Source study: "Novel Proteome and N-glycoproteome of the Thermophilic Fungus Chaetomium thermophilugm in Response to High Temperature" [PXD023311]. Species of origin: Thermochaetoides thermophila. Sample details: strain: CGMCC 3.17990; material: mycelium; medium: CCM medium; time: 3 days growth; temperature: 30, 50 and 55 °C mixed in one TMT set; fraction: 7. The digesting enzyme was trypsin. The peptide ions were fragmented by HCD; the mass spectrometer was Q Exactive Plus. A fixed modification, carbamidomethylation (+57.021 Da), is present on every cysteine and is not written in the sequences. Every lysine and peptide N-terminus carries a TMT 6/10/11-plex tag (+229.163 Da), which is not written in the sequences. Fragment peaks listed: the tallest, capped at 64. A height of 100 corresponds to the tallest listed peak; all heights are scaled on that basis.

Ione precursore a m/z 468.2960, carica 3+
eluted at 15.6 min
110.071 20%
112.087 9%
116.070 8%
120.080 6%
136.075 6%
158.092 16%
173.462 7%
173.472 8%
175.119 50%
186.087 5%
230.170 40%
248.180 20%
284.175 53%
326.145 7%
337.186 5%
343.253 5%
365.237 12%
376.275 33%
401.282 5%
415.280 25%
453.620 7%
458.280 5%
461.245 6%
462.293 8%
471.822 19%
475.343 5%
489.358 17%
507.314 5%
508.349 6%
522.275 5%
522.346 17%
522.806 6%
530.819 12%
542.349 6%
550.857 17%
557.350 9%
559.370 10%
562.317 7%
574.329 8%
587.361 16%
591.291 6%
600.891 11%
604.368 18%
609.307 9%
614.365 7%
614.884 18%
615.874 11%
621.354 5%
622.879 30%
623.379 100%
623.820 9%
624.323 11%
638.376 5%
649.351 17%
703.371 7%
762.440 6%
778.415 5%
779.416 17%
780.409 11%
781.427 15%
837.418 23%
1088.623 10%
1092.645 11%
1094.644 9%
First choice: LKELTGQR (secure)
Modified residues: only the fixed ones
Elemental formula: C56[13C]8H113N15[15N]2O17
Calculated mass: 1401.8709 Da
Intensity explained: 29%
Bond coverage: 7 of 7
Protein's organism: Chaetomium thermophilum
Identified fragments:
112.087	imm R-NH3
158.092	y1-NH3
175.119	y1
230.170	whole tag
343.253	b1
415.280	b3++
461.245	y4
462.293	precursor-H2O+++
471.822	b4++
522.346	b5++
530.819	y7++
550.857	b6++
574.329	y5
614.884	b7++
703.371	y6